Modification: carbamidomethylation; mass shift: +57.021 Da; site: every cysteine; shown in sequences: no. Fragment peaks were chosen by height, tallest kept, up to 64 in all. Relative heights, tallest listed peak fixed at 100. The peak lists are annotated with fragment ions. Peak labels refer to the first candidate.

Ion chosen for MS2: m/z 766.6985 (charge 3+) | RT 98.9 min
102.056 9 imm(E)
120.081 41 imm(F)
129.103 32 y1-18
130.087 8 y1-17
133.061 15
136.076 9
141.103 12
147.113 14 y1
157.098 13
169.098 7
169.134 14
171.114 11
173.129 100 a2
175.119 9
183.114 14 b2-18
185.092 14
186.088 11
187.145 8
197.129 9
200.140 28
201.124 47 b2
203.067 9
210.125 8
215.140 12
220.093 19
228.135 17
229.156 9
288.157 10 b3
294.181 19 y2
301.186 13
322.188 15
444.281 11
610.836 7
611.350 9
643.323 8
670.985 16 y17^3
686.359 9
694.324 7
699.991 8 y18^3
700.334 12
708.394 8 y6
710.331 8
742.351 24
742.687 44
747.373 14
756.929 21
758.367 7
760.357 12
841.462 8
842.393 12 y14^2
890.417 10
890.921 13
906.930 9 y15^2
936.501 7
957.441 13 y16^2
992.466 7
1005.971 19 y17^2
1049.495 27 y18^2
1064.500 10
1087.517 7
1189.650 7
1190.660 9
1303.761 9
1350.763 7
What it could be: {"SISPTEEELSRMDDSVVEFK": "90%"}
Modifications: none; Formula: C97H156N24O38S; Calculated mass: 2297.0733 Da; Mass error: +0.2 ppm; Backbone bonds with an ion: 8 of 19; From protein: Elongator complex protein 1 (AXG93_909s1120, A0A176VFX7); Protein positions: 486-505; Residues the ladder does not order: S1-I2, E7-D14, S15-E18

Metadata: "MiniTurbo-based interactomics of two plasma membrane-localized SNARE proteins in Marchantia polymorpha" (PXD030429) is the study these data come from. Taxonomy: Marchantia polymorpha. Protease: trypsin. Setup: Q Exactive, HCD.